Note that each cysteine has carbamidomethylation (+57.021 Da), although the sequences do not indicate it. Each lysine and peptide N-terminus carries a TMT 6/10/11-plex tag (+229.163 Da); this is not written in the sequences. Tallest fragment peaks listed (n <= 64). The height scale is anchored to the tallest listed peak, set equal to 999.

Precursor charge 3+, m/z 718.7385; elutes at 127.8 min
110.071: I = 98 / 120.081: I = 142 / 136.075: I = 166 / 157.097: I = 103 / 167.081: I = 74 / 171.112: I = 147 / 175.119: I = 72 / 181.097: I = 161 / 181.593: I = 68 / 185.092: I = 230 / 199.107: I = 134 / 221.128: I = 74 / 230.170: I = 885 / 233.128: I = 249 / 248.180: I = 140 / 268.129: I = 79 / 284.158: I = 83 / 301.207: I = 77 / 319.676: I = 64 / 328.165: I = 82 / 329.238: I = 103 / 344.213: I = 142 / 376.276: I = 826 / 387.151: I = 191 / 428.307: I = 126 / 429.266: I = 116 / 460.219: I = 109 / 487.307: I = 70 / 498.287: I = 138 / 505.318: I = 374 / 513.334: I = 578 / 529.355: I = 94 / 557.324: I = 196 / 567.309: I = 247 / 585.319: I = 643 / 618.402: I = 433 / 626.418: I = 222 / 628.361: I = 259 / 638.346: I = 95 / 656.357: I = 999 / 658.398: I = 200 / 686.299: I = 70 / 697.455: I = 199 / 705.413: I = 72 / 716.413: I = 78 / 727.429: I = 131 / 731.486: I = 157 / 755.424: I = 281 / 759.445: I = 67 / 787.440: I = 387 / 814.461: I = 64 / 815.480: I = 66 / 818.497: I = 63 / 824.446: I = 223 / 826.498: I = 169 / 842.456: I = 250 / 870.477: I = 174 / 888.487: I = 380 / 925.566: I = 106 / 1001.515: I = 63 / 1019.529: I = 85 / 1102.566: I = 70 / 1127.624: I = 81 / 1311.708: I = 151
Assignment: VVTEETMTTTTIIEK [99%]
Modifications: only the fixed ones; Chemical formula: C88[13C]8H166N18[15N]2O32S; Monoisotopic mass: 2153.1907 Da; Error: +1.4 ppm; Cleavages seen: 11 of 14
Labelled peaks: y1 (376.276), y2 (505.318), y3 (618.402), y4 (731.486), b1 (329.238), b2 (428.307), b3 (529.355), b4 (658.398), b5 (787.440), b6 (888.487), b7 (1019.529), y2-18 (487.307), b6-18 (870.477), b7-18 (1001.515), b8-18 (1102.566), a5 (759.445), intact tag (230.170)
Probably mixed in: GGPGSAVSPYPTFNPSSDVEALHK/4 at m/z 718.88, with b2 (344.213), b4 (498.287), y2 (513.334), b5 (585.319), y3 (626.418), b6 (656.357), y4 (697.455), b7 (755.424), y5 (826.498), b8 (842.456), y6 (925.566), y8 (1127.624), y10 (1311.708)

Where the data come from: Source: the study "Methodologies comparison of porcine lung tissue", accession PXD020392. Species of origin: Sus scrofa domesticus. Recorded for this sample: material: lung tissue; tmt mix: control and hydrogen sulfide inhalation lung samples; fraction: fraction 4. Peptides were generated by digestion with trypsin. MS/MS on Orbitrap Fusion Lumos, fragmentation by HCD.